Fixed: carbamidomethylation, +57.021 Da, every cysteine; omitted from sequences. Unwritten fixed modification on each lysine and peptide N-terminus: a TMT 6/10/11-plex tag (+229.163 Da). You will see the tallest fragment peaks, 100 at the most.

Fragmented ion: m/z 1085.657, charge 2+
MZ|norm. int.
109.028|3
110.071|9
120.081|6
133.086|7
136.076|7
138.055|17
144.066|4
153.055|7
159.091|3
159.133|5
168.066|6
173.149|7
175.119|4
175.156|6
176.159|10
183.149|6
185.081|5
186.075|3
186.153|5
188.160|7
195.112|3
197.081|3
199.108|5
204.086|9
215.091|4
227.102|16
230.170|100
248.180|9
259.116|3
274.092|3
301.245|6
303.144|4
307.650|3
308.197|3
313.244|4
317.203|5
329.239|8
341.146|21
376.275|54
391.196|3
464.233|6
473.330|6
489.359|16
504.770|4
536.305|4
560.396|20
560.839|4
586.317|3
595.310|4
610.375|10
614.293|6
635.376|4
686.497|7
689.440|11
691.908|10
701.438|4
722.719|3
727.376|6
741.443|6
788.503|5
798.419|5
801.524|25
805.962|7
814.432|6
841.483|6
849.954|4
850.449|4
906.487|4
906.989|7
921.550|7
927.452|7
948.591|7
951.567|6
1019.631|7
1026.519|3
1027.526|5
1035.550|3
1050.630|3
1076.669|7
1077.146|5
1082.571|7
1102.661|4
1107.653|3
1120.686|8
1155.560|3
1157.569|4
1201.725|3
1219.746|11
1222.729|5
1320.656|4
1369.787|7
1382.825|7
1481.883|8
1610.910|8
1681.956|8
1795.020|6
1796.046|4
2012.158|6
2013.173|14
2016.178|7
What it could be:
- VKDFATVYVEAIK 99%
Modified residues: only the fixed ones | Chemical formula: C94[13C]12H171N18[15N]3O26 | Theoretical neutral mass: 2169.3018 Da | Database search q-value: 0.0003 | Protein: Apolipoprotein A-I (APOA1, P15497) | Protein positions: 34-46 | Taxon: Bos taurus | Measured neutral mass: 2169.299 Da | Stretches of unproven order: none
Assigned peaks: 120.08 imm F | 136.08 imm Y | 230.17 cleaved tag | 301.25 a1 | 329.24 b1 | 376.28 y1 | 489.36 y2 | 560.40 y3 | 560.84 b6++ | 610.38 b7++ | 686.50 b2 | 689.44 y4 | 691.91 b8++ | 741.44 b9++ | 788.50 y5 | 801.52 b3 | 805.96 b10++ | 841.48 b11++ | 921.55 y12++ | 948.59 b4 | 951.57 y6 | 1019.63 b5 | 1050.63 y7 | 1076.67 prec-H2O++ | 1077.15 prec-NH3++ | 1102.66 b6-H2O | 1120.69 b6 | 1201.73 b7-H2O | 1219.75 b7 | 1222.73 y9 | 1369.79 y10 | 1382.83 b8 | 1481.88 b9 | 1610.91 b10 | 1681.96 b11 | 1795.02 b12

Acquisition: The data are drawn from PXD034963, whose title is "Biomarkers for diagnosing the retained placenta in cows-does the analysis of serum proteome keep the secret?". Source organism: Bos taurus. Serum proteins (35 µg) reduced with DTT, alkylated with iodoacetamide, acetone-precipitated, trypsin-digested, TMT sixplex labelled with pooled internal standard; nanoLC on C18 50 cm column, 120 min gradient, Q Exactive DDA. Sample details: material: serum; time: 12-24 h after calving; mixed groups: retained placenta and physiologic puerperium samples plus pooled internal standard. Digestion was done with trypsin. Instrument used: Q Exactive.